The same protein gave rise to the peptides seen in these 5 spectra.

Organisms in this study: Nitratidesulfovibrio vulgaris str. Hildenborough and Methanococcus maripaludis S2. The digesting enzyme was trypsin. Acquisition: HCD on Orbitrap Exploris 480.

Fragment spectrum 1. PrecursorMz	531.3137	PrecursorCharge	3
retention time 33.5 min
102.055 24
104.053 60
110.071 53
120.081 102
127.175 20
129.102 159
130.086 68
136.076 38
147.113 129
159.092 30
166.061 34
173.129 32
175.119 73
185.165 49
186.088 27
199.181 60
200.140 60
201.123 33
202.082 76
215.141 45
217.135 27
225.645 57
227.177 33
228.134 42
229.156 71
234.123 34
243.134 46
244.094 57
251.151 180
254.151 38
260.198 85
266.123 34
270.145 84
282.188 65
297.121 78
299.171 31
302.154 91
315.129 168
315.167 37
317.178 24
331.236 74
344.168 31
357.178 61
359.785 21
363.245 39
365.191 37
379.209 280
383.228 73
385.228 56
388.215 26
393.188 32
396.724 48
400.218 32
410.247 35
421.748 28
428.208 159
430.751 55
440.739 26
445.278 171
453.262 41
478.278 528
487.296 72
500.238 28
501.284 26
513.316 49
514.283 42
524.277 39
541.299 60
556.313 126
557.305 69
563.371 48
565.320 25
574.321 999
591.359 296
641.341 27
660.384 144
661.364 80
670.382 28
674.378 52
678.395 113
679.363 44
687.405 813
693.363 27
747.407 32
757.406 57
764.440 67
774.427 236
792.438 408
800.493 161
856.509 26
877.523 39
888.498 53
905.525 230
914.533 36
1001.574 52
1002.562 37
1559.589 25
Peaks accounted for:
574.321 y(5)
687.405 y(6)
478.278 b(4)
792.438 b(7)
591.359 b(5)
379.209 b(3)
774.427 b(7)-H2O
905.525 b(8)
251.151 b(2)
445.278 y(4)
315.129 internal ENA
800.493 y(7)
129.102 y(1)-H2O
660.384 b(6)-H2O
147.113 y(1)
556.313 y(5)-H2O
678.395 b(6)
260.198 y(2)
661.364 b(6)-NH3
297.121 internal ENA-H2O
202.082 internal SN
331.236 y(3)
130.086 y(1)-NH3
764.440 a(7)
357.178 internal IEN
199.181 internal LI-CO
200.140 internal QV-CO
244.094 internal EN
888.498 b(8)-NH3
110.071 immonium H
1001.574 y(9)
396.724 b(7)++
563.371 a(5)
243.134 internal IE
215.141 internal IE-CO
228.134 internal QV
453.262 b(8)++
877.523 a(8)
365.191 internal HQV
315.167 internal LSN
914.533 y(8)
266.123 internal HQ
201.123 internal LS
227.177 internal LI
173.129 internal LS-CO
299.171 internal NAI
670.382 y(6)-NH3
186.088 internal NA
501.284 y(9)++
565.320 b(10)-H2O++
102.055 immonium E
Possible identities:
1) IHQVLSNLIENAIK (0.99)

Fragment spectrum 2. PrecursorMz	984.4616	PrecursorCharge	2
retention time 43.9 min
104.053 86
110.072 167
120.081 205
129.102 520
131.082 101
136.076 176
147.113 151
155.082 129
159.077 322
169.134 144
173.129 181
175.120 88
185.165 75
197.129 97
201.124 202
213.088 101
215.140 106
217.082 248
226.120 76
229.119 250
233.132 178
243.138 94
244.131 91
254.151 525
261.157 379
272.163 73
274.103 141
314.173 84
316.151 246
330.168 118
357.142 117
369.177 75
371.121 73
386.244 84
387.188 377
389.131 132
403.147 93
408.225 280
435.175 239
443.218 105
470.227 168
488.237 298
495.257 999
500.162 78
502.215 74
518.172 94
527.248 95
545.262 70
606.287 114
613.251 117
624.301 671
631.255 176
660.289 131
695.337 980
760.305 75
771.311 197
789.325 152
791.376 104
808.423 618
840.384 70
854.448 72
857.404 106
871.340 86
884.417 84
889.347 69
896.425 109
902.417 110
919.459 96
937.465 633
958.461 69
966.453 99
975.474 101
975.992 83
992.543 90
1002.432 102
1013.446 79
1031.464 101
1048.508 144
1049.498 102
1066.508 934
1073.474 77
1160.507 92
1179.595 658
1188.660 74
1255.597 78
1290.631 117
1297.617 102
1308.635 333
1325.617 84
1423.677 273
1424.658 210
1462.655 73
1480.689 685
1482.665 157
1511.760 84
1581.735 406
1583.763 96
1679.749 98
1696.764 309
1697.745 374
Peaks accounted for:
495.257 y(4)
695.337 y(6)
1066.508 y(9)
1480.689 y(13)
624.301 y(5)
1179.595 y(10)
937.465 y(8)
808.423 y(7)
254.151 b(3)-H2O
129.102 y(1)-H2O
1581.735 y(14)
261.157 y(2)
387.188 b(4)
1308.635 y(11)
159.077 b(2)
1696.764 y(15)
488.237 b(5)
408.225 y(3)
1423.677 y(12)
229.119 internal ID
217.082 internal DT
316.151 internal SID
120.081 immonium F
201.124 internal SI
771.311 b(8)-H2O
173.129 internal SI-CO
470.227 b(5)-H2O
789.325 b(8)
147.113 y(1)
1048.508 y(9)-H2O
274.103 internal DTG
389.131 internal DTGD
660.289 b(7)
330.168 internal IDT
1290.631 y(11)-H2O
606.287 y(5)-H2O
902.417 b(9)
896.425 y(16)-H2O++
443.218 internal EELA
791.376 y(14)++
131.082 a(2)
1031.464 b(10)
1679.749 y(15)-NH3
919.459 y(8)-H2O
527.248 b(6)-H2O
403.147 internal TGDE
1160.507 b(11)
244.131 y(2)-NH3
314.173 internal ELA
1013.446 b(10)-H2O
369.177 b(4)-H2O
272.163 b(3)
545.262 b(6)
Possible identities:
1) ASIDTGDELEELAESFNK (0.99)

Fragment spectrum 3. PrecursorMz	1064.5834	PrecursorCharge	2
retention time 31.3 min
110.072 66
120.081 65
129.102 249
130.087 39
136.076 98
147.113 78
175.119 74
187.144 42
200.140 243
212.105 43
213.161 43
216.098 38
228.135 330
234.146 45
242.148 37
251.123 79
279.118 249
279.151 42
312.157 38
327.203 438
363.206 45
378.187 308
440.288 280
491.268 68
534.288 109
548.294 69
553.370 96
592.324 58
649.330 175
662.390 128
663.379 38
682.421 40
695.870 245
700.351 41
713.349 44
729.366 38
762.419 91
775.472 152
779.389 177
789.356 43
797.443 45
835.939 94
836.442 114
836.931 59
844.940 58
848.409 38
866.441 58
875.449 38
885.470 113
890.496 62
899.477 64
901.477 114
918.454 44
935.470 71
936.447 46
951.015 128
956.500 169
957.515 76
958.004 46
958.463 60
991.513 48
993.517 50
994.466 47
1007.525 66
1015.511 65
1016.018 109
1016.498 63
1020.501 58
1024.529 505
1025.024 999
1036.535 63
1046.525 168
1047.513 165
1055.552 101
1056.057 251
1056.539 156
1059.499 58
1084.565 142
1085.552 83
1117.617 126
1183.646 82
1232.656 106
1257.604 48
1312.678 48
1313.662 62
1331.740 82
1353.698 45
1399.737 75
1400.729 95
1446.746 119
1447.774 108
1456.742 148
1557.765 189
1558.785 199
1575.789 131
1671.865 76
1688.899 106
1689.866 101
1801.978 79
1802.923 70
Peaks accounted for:
327.203 b(3)
228.135 b(2)
440.288 b(4)
1056.057 p-NH3++
129.102 y(1)-H2O
200.140 a(2)
1558.785 y(14)-NH3
1557.765 y(14)-H2O
779.389 y(14)-H2O++
775.472 y(7)
1575.789 y(14)
662.390 y(6)
951.015 y(17)++
1117.617 y(10)
1446.746 y(13)
901.477 y(16)++
836.442 y(15)-H2O++ 13C
534.288 y(5)
1688.899 y(15)
1232.656 y(11)
553.370 b(5)
835.939 y(15)-H2O++
1331.740 y(12)
1801.978 y(16)
147.113 y(1)
1671.865 y(15)-NH3
890.496 y(8)
844.940 y(15)++
993.517 b(9)-H2O
991.513 b(18)++
1353.698 b(12)
797.443 b(7)
234.146 y(2)
682.421 b(6)
130.087 y(1)-NH3
875.449 b(16)-NH3++
Possible identities:
1) NIVLLEDVDNLDIKGDKSK (0.99)

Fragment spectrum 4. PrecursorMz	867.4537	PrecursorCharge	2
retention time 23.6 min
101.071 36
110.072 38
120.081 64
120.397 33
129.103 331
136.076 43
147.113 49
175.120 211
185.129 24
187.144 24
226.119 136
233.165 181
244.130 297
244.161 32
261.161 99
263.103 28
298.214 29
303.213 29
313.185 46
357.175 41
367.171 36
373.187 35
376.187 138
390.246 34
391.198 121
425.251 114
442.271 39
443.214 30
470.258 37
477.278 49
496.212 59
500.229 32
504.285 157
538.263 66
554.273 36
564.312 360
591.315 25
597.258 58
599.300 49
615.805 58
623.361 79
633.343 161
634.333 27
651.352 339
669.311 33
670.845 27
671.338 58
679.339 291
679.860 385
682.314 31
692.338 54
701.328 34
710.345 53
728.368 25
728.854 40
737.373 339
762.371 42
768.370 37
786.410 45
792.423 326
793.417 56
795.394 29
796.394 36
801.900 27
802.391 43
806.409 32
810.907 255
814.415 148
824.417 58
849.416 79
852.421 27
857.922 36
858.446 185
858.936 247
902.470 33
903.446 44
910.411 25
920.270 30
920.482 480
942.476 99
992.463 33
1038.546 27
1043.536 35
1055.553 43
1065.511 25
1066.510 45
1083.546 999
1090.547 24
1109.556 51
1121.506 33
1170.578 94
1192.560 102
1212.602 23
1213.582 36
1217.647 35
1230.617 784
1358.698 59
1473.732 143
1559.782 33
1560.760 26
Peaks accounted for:
1083.546 y(9)
1230.617 y(10)
920.482 y(8)
679.860 y(11)++
564.312 y(5)
651.352 b(5)
737.373 y(12)++
792.423 y(7)
244.130 internal DK
679.339 y(6)
810.907 y(13)++
858.936 p-NH3++
175.120 y(1)
858.446 p-H2O++
233.165 a(2)
633.343 b(5)-H2O
504.285 b(4)
814.415 b(6)
1473.732 y(12)
376.187 b(3)
391.198 internal FDK
942.476 b(7)
261.161 b(2)
1170.578 b(9)
623.361 a(5)
120.081 immonium F
1358.698 y(11)
615.805 y(10)++
477.278 y(4)
1066.510 y(9)-NH3
1055.553 b(8)
136.076 immonium Y
802.391 y(13)-NH3++
357.175 internal QID
728.854 y(12)-NH3++
1213.582 y(10)-NH3
101.071 immonium Q
390.246 y(3)
1559.782 b(13)
902.470 y(8)-H2O
303.213 y(2)
263.103 internal FD
801.900 y(13)-H2O++
728.368 y(12)-H2O++
1212.602 y(10)-H2O
Possible identities:
1) IFDKFYQIDSSSKR (0.99)

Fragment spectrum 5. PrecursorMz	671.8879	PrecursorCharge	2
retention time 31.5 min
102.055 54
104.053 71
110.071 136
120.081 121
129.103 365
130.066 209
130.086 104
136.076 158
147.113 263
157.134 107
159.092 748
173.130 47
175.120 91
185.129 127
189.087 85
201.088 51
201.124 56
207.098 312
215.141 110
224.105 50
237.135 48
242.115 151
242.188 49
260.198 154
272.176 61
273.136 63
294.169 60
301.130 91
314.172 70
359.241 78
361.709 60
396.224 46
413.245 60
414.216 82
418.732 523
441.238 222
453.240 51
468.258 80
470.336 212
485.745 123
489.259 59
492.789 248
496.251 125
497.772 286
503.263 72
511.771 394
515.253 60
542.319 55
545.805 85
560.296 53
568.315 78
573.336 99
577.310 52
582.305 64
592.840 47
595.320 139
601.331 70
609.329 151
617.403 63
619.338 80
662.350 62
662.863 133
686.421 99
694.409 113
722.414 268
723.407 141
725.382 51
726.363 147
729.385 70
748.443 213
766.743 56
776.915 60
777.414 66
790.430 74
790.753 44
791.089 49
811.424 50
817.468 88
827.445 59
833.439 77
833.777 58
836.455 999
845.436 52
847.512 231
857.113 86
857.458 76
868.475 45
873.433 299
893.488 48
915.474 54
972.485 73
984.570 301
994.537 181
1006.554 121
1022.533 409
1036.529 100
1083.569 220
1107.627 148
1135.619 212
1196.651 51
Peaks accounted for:
129.103 y(1)-H2O
984.570 y(8)
873.433 b(8)
147.113 y(1)
492.789 y(8)++
847.512 y(7)
1083.569 b(10)
748.443 y(6)
470.336 y(4)
260.198 y(2)
242.115 b(3)-H2O
726.363 b(7)
595.320 b(6)
110.071 immonium H
496.251 b(5)
485.745 b(9)++
120.081 immonium F
130.086 y(1)-NH3
468.258 a(5)
104.053 immonium M
617.403 y(5)
542.319 y(9)++
577.310 b(6)-H2O
845.436 a(8)
1196.651 b(11)
242.188 y(2)-H2O
Possible identities:
1) GTTVHVMFPLIK (0.99)

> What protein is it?
histidine kinase (MMP1120, Q6LY71, Methanococcus maripaludis).

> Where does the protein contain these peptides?
ASIDTGDELEELAESFNK (341-358), NIVLLEDVDNLDIKGDKSK (488-506), IHQVLSNLIENAIK (507-520), IFDKFYQIDSSSKR (558-571), GTTVHVMFPLIK (603-614).

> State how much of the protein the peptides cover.
The sequence coverage is 77 of 614 residues, equal to 13%.